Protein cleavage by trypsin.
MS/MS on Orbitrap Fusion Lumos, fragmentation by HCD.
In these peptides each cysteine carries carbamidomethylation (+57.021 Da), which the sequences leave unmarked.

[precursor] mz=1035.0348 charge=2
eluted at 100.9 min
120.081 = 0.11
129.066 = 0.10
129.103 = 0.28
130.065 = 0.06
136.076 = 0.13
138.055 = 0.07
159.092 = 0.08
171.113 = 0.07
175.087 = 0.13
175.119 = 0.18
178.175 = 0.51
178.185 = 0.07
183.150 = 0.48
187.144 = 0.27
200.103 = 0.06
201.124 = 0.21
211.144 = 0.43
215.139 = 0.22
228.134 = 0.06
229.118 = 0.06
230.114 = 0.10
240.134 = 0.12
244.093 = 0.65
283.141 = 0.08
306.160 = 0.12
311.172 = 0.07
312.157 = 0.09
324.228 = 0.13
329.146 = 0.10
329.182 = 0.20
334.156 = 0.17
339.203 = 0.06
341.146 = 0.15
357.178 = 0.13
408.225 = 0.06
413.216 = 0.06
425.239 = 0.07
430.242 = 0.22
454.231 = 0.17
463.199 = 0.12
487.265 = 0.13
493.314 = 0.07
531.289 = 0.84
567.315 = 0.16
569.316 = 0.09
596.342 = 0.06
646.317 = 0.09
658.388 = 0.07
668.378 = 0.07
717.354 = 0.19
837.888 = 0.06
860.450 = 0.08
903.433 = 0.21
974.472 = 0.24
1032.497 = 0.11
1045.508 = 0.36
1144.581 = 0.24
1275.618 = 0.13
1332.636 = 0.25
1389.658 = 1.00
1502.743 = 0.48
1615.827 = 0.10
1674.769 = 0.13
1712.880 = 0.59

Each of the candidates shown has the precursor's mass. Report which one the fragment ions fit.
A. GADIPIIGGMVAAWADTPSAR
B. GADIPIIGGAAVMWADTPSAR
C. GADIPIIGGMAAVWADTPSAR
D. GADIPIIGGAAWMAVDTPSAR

GADIPIIGGMVAAWADTPSAR, candidate A. The counts of b and y ions that match are 20 for A, 17 for B, 18 for C and 15 for D.

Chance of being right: 0.99
Peak annotations: 129.066 = b2, 159.092 = W immonium, 171.113 = IG internal, 175.119 = y1, 183.150 = IP-CO internal, 201.124 = DI-CO internal, 211.144 = IP internal, 228.134 = IGG internal, 229.118 = DI internal, 244.093 = b3, 324.228 = IPI internal, 329.182 = a4, 357.178 = b4, 413.216 = y4-NH3, 430.242 = y4, 454.231 = b5, 531.289 = y5, 567.315 = b6, 569.316 = PIIGGM internal, 646.317 = y6, 717.354 = y7, 903.433 = y8, 974.472 = y9, 1045.508 = y10, 1144.581 = y11, 1275.618 = y12, 1332.636 = y13, 1389.658 = y14, 1502.743 = y15, 1615.827 = y16, 1712.880 = y17